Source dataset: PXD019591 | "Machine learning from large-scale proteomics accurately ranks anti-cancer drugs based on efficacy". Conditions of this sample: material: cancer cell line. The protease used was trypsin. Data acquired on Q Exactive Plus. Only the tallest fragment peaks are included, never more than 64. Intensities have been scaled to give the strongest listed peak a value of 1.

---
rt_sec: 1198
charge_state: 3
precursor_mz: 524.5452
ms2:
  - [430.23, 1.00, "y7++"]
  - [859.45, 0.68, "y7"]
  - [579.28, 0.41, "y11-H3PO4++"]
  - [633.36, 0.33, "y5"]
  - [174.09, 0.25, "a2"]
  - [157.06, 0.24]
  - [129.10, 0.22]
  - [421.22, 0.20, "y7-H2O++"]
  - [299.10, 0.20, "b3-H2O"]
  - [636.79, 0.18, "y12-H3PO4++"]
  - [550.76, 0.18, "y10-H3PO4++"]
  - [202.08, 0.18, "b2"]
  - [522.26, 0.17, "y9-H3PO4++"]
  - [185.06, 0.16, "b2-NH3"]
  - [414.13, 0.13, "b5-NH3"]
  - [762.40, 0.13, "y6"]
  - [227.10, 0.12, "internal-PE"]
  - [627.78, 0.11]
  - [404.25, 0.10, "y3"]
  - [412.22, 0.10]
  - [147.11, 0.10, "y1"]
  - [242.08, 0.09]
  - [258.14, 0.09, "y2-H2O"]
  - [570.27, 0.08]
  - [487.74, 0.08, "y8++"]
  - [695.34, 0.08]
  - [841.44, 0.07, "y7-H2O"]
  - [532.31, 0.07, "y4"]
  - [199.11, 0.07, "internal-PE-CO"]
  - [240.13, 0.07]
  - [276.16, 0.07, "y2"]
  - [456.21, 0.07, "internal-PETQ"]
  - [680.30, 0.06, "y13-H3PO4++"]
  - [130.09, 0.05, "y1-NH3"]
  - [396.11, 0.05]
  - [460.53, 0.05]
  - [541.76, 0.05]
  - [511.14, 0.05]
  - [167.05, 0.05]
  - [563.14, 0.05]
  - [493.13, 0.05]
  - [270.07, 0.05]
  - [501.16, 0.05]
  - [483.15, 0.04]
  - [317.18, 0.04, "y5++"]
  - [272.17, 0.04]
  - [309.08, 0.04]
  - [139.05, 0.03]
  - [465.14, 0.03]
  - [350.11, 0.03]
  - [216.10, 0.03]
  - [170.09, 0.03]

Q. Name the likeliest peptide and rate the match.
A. NSDGGS(ph)DPETQKEK
Conf.: secure

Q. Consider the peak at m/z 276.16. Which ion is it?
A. m/z 276.16 is assigned as y2, that is, the last 2 residues (EK), charge 1+.

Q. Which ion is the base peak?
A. The signal at m/z 430.23 corresponds to y7++, namely the last 7 residues (PETQKEK), charge 2+.